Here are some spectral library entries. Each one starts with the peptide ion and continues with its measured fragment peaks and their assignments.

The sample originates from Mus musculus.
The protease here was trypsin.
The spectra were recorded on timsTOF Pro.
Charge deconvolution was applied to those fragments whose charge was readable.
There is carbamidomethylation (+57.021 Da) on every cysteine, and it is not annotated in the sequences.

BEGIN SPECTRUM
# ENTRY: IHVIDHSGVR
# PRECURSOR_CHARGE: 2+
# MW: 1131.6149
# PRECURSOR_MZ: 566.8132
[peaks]
- 237.1173	12
- 251.1483	15 b2
- 265.1177	7
- 331.2067	5 y3
- 350.2162	14 b3
- 366.1749	11 internal IDH
- 437.2467	5
- 439.7233	5
- 465.2453	6 internal HVID
- 509.2669	5
- 521.7963	5
- 526.2997	9
- 534.2711	5
- 540.8049	5
- 555.2981	47 y5
- 558.2818	6
- 572.2920	4
- 609.2939	7
- 629.3543	5
- 659.3685	22
- 670.3235	32 y6
- 674.4060	7
- 680.3572	6
- 687.3406	6
- 738.4069	5
- 756.4224	63
- 767.3854	4
- 783.4097	88 y7
- 786.4358	4
- 803.4550	7
- 819.3680	9
- 864.4574	9 y8-H2O
- 866.4711	5
- 869.5115	7
- 882.4780	100 y8
- 904.5010	13
- 933.4564	19
- 1016.5026	5
- 1019.5377	56 y9
- 1133.6324	28
END SPECTRUM
Chance of being right: 0.99

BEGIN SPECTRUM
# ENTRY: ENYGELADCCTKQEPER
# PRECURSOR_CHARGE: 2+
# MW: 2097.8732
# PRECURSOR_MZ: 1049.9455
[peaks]
- 401.2126	2 y3
- 530.2546	2 y4
- 575.2059	1 b5-H2O
- 593.2167	1 b5
- 658.3154	3 y5
- 892.3702	1 b8
- 1047.4904	1 y8
- 1207.5225	2 y9
- 1393.5822	1 y11
- 1506.6663	2 y12
- 1692.7350	2 y14
- 1855.7972	3 y15
- 2080.8667	14
- 2098.8821	100 prec
END SPECTRUM
Chance of being right: 0.99